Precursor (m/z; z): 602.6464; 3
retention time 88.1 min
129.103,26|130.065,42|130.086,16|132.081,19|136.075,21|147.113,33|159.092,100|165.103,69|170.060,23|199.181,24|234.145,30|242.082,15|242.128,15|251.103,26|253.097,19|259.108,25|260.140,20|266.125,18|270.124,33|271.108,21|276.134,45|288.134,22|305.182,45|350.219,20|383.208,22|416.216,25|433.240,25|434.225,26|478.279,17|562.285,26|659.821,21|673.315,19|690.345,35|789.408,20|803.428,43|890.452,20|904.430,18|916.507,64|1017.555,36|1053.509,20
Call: FQVLHQYTGNALEASK (prob. 0.99)
Calculated monoisotopic mass: 1804.9108 Da; Error: +3.6 ppm; Intensity explained: 35%; Bond coverage: 9 of 15; Protein: Up-regulated in Daf-2 domain-containing protein (pud-2.1, G5EBF3); Precursor neutral mass: 1804.917 Da; Order not fixed by the main ion series: F1-Q2, V3-L4, H5-Q6, G9-L12
Interpreted peaks:
147.113 y1
234.145 y2
305.182 y3
434.225 y4
789.408 y8
890.452 y9
1053.509 y10
659.821 y12(2+)
276.134 b2
129.103 y1-18
130.086 y1-17
416.216 y4-18
259.108 b2-17
350.219 int. VLH
478.279 int. QVLH
136.075 imm. Y

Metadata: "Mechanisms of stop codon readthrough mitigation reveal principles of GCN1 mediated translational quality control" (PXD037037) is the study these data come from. Species listed for the study: Caenorhabditis elegans and Homo sapiens. The protease here was trypsin. These are HCD spectra acquired on Q Exactive HF.